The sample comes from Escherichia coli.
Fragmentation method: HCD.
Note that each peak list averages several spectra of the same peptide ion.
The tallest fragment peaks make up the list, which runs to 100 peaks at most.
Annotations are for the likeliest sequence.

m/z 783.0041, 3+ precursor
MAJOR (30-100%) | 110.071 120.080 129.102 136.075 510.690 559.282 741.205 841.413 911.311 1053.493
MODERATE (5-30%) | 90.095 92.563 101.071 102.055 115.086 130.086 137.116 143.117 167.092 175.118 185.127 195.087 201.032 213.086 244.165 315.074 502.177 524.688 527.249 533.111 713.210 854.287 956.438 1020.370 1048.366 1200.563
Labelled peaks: 175.12 y1 +R; 559.28 y5; 841.41 y8 +GPQ; 956.44 y9 +D; 1053.49 y10 +P; 527.25 y10²⁺; 1200.56 y11 +F; 201.03 b2 +C[Pyro-carbamidomethyl]G; 315.07 b3 +N; 533.11 b5 +CD; 741.21 b7 +AH; 854.29 b8 +L; 911.31 b9 +G; 1048.37 b10 +H; 524.69 b10²⁺; 713.21 a7; 1020.37 a10; 167.09 int. GH-CO; 195.09 int. GH; 213.09 int. PD; 101.07 imm. Q; 102.06 imm. E; 110.07 imm. H; 120.08 imm. F
Call: C[Pyro-carbamidomethyl]GNCDAHLGHVFPDGPQPTGER
Match probability: 99%
Could also be: none in contention
Mods: cyclised carbamidomethylation on C1
Calculated mass: 2345.9906 Da
Taxon: Escherichia coli
Stretches of unproven order: C1-G2, C4-D5, A6-H7, G15-Q17, P18-E21